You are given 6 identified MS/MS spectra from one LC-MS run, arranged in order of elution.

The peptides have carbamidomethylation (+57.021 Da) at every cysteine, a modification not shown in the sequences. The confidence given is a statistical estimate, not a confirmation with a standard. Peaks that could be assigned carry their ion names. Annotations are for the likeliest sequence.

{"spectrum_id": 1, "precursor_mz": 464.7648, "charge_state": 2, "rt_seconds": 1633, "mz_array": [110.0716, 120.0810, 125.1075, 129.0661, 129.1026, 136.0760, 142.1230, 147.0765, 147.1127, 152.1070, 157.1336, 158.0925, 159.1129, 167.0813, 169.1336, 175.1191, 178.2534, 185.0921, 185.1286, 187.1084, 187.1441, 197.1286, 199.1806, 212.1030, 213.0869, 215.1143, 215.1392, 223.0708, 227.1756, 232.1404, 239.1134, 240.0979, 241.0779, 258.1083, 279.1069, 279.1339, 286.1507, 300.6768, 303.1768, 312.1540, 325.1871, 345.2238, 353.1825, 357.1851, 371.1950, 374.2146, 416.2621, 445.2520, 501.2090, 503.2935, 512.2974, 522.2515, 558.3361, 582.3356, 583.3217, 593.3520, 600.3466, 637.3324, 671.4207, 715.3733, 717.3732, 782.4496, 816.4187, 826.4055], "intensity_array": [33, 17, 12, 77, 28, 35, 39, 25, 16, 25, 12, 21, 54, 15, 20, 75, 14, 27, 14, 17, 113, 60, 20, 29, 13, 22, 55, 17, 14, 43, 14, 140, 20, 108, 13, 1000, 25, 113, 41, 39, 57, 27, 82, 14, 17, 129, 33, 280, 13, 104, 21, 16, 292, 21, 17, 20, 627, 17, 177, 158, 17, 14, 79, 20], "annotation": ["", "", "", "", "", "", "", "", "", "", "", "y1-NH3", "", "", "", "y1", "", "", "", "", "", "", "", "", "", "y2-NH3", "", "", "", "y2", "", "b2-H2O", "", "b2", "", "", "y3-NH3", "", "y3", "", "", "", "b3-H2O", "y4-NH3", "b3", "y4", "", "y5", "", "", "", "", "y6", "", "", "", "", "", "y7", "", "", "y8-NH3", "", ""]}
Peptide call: EQILAAAGR (confidence 0.99)
Probable co-eluting peptide: LTDPSAIGR (2+, m/z 465.26): 215.1392 is b2; 345.2238 is y3; 416.2621 is y4; 503.2935 is y5; 600.3466 is y6; 715.3733 is y7; 816.4187 is y8

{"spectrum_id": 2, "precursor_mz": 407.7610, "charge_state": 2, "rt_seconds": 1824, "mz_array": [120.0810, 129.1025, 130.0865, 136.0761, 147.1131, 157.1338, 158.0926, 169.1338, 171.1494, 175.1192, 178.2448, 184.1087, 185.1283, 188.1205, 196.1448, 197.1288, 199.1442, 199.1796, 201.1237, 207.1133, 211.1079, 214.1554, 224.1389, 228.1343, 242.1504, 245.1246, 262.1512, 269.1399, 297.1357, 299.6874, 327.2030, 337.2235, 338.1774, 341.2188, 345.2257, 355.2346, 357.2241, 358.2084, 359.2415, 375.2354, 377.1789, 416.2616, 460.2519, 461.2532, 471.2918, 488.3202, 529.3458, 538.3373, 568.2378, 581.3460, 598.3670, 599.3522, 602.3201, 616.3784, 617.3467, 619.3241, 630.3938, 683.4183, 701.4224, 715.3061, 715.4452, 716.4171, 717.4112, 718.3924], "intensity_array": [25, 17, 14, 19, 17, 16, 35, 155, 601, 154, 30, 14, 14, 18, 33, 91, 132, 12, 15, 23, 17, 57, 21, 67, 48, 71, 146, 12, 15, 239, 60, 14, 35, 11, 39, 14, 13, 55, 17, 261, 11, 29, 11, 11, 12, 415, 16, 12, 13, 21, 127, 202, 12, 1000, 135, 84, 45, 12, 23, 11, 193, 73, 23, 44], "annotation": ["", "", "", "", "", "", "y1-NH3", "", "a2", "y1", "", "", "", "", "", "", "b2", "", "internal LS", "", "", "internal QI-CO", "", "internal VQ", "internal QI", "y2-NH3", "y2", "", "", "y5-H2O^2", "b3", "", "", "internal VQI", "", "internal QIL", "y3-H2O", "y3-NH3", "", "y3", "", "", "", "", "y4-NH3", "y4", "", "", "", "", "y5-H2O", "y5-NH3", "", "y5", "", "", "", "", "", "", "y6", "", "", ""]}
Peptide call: VVQILSR (confidence 0.99)

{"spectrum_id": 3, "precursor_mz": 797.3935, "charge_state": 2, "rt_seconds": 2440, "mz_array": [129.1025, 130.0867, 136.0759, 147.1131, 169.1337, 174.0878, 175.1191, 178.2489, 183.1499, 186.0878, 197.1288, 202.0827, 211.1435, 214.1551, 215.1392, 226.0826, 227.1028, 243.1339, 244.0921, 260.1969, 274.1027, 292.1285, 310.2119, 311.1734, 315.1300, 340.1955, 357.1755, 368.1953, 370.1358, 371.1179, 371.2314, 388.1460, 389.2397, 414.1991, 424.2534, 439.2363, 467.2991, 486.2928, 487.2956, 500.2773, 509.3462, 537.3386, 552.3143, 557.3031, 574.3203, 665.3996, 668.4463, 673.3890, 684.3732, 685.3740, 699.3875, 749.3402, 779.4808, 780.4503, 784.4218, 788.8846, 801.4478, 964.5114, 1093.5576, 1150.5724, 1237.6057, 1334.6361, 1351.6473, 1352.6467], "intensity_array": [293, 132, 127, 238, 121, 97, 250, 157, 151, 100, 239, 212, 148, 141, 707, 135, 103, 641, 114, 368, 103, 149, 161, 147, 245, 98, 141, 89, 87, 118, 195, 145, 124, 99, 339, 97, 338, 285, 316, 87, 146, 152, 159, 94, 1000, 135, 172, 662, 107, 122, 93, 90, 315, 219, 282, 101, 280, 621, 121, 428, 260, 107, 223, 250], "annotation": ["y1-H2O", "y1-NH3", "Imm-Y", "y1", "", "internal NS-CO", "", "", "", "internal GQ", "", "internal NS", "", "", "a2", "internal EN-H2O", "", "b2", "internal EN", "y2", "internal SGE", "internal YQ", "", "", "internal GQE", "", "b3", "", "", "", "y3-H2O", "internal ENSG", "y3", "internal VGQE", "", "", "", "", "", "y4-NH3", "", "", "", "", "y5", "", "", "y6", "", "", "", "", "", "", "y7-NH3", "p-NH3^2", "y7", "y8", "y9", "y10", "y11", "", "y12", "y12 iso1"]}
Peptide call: LENSGEYQVGQEIK (confidence 0.99)

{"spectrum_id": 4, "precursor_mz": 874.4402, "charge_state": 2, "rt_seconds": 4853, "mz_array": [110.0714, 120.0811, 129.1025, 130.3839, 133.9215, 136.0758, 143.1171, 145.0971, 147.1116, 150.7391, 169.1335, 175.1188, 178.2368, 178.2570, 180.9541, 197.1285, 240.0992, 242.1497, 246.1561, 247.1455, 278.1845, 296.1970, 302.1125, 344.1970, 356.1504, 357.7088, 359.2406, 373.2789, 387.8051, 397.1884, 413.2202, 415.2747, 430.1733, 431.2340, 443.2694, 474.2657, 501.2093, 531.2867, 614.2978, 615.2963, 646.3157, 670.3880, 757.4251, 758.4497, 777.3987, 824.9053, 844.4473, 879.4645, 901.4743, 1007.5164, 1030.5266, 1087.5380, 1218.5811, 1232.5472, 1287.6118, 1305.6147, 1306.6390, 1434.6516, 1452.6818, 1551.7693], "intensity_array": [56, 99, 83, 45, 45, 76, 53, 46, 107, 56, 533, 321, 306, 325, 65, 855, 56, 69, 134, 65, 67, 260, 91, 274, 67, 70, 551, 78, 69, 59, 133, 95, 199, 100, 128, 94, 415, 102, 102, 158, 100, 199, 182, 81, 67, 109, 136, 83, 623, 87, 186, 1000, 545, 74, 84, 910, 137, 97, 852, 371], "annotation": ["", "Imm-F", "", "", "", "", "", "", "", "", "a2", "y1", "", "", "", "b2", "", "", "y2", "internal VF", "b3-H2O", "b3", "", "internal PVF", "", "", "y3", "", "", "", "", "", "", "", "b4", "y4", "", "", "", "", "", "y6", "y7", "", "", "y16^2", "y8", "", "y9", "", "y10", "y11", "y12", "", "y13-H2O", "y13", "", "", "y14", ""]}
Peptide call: VPVFSMGEGSSPVDIAR (confidence 0.99)

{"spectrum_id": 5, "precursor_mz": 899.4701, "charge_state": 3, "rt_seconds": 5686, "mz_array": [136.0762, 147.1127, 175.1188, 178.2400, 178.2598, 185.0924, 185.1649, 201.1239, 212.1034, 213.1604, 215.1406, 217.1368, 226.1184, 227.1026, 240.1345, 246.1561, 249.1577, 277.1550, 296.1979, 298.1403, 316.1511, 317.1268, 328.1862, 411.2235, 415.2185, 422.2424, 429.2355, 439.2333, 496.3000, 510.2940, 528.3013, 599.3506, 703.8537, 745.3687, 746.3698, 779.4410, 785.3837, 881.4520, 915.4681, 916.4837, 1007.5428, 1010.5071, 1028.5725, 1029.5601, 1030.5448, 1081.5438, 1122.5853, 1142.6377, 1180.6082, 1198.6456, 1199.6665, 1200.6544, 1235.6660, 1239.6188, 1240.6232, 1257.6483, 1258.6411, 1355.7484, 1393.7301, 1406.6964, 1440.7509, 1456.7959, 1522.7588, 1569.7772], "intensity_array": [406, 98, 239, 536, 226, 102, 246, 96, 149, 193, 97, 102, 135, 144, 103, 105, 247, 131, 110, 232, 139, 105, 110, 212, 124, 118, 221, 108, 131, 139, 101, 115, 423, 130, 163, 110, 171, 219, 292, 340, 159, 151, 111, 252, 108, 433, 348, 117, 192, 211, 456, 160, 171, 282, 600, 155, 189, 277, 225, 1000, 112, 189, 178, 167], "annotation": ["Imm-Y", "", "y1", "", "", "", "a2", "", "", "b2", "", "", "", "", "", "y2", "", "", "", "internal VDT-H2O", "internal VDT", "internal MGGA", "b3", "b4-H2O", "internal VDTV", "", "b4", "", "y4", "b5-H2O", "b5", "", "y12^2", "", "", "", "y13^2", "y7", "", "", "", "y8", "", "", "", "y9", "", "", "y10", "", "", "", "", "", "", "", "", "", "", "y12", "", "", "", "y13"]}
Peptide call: LVDTVVAIMGGAYPEVAEQQEHIAR (confidence 0.90)

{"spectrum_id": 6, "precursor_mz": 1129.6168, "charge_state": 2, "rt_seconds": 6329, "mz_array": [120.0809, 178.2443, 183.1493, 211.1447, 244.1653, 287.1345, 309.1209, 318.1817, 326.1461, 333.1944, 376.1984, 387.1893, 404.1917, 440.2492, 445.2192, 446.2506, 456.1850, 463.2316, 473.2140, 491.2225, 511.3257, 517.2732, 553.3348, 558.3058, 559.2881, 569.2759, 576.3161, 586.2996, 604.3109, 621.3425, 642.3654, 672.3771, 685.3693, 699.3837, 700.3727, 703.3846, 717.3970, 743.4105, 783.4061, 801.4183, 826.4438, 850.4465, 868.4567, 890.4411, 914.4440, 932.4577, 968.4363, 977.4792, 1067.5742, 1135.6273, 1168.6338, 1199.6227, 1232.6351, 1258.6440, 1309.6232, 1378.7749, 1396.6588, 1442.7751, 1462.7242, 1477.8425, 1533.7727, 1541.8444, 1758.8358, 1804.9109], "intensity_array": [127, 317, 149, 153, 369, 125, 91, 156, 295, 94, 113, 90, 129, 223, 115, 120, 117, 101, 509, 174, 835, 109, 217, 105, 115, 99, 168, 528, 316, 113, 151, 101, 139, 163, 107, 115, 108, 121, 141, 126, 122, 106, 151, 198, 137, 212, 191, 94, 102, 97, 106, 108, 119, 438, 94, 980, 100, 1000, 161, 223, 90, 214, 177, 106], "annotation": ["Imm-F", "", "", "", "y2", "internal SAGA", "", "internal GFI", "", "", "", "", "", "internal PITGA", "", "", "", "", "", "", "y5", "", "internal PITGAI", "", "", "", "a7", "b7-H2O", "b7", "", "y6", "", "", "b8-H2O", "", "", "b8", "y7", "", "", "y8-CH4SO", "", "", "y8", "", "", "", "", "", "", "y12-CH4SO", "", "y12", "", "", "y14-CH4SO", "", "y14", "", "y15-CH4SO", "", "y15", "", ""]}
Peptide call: LSAGAGFIVPITGAIM(ox)TMPGLPK (confidence 0.90)

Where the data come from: Organism of origin: Moorella thermoacetica ATCC 39073. Sample conditions: strain: ATCC 39073. Protease used: trypsin. Acquisition: HCD on Orbitrap Fusion Lumos.